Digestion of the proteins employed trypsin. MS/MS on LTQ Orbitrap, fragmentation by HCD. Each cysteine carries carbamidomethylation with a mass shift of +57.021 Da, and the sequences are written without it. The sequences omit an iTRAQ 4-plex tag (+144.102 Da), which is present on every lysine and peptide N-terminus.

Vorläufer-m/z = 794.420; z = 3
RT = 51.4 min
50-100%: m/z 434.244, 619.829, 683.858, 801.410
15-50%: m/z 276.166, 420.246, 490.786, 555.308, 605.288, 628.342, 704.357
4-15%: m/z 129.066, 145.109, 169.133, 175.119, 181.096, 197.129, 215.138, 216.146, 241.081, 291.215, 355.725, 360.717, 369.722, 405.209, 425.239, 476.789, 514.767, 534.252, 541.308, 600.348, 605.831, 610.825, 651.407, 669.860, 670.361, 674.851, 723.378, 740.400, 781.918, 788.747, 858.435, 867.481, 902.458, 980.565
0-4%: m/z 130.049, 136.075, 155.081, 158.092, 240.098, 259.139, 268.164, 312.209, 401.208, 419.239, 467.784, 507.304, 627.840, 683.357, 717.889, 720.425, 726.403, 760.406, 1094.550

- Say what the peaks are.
  175.119 is y(1) | 276.166 is y(2) | 405.209 is y(3) | 534.252 is y(4) | 605.288 is y(5) | 704.357 is y(6) | 801.410 is y(7) | 401.208 is y(7)++ | 902.458 is y(8) | 216.146 is b(1) | 651.407 is b(3) | 369.722 is b(4)++ | 867.481 is b(5) | 434.244 is b(5)++ | 980.565 is b(6) | 490.786 is b(6)++ | 555.308 is b(7)++ | 619.829 is b(8)++ | 683.858 is b(9)++ | 740.400 is b(10)++ | 158.092 is y(1)-NH3 | 259.139 is y(2)-NH3 | 720.425 is b(4)-H2O | 360.717 is b(4)-H2O++ | 425.239 is b(5)-H2O++ | 610.825 is b(8)-H2O++ | 674.851 is b(9)-H2O++ | 781.918 is b(11)-H2O++ | 788.747 is parent-NH3+++ | 169.133 is internal PV-CO | 197.129 is internal PV | 215.138 is internal LT | 268.164 is internal PVA | 136.075 is imm Y | 145.109 is intact tag

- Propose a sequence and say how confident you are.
  AYKSELEEQLTPVAEETR - confident

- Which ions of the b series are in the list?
  b1, b3, b4, b5, b6, b7, b8, b9 and b10.

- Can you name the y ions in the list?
  y1, y2, y3, y4, y5, y6, y7 and y8.